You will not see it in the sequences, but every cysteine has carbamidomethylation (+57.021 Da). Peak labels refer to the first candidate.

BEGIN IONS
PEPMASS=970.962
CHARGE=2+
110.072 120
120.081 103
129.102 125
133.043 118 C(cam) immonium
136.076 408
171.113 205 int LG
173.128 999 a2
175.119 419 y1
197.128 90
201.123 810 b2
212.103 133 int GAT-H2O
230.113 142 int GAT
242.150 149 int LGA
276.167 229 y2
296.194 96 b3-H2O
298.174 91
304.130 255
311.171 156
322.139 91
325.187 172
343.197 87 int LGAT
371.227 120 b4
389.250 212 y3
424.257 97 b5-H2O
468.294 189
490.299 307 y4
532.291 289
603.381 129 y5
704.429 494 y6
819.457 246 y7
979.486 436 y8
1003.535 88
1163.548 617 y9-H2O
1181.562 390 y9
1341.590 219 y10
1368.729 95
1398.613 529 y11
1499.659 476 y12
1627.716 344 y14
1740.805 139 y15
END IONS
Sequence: TVLGATGCW[+15.9949]CDTLTLTR 90%
Mods: oxidation on W9; Molecular formula: C81H133N23O28S2; Matched intensity: 78%; Bond coverage: 15 of 16; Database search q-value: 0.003; Order not shown by the fragments: T1-V2

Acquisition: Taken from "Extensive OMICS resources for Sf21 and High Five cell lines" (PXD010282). Organisms in this study: Spodoptera frugiperda and Trichoplusia ni. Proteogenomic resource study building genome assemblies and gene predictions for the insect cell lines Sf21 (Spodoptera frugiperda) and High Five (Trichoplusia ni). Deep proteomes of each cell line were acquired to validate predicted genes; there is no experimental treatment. Recorded for this sample: strain: Sf21; material: cells; extract: tryptic peptides, high pH reversed-phase prefractionated; method: MaxQuant Andromeda peak list, HCD FTMS. Protease for the digest: trypsin. These are deconvoluted peaks, so an ion of higher charge, the precursor included, can appear at its 1+ m/z.